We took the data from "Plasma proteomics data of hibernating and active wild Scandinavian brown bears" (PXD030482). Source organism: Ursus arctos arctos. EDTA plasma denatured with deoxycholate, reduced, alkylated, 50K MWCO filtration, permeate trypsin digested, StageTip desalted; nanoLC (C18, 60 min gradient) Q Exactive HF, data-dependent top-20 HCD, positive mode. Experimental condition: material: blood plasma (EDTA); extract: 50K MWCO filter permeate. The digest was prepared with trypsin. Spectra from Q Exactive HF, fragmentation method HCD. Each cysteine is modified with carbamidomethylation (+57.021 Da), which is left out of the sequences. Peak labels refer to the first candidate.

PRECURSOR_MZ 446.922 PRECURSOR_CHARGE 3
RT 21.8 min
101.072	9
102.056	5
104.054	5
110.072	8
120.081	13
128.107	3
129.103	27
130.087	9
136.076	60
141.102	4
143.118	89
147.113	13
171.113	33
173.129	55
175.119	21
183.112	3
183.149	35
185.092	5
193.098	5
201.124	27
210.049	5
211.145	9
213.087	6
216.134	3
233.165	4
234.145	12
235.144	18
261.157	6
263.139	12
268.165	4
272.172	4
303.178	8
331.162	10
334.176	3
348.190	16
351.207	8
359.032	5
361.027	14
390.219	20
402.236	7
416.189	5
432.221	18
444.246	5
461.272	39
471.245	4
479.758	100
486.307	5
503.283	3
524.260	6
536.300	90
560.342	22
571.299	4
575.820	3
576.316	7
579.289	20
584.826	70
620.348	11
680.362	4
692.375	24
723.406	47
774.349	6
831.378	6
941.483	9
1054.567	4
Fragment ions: 175.12 y1 +R; 303.18 y3 +GA; 432.22 y4 +E; 351.21 y6²⁺ +LR; 479.76 y9²⁺ +GAE; 536.30 y10²⁺ +L; 584.83 y11²⁺ +P; 390.22 y11³⁺; 620.35 y12²⁺ +A; 171.11 b2 +VA; 268.17 b3 +P; 571.30 y5-NH3; 941.48 y9-NH3; 471.25 y9-NH3²⁺; 1054.57 y10-NH3; 575.82 y11-H2O²⁺; 576.32 y11-NH3²⁺; 143.12 a2; 183.15 internal-PL-CO; 211.15 internal-PL; 102.06 imm. E
Peptide: VAPLGAELREGAR
ID confidence: 99%
Mods: none; Calculated monoisotopic mass: 1337.7415 Da; Explained intensity: 49%; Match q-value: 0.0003; Source protein: Apolipoprotein A-I (APOA1, A0A452S0P0); Position in protein: 142-154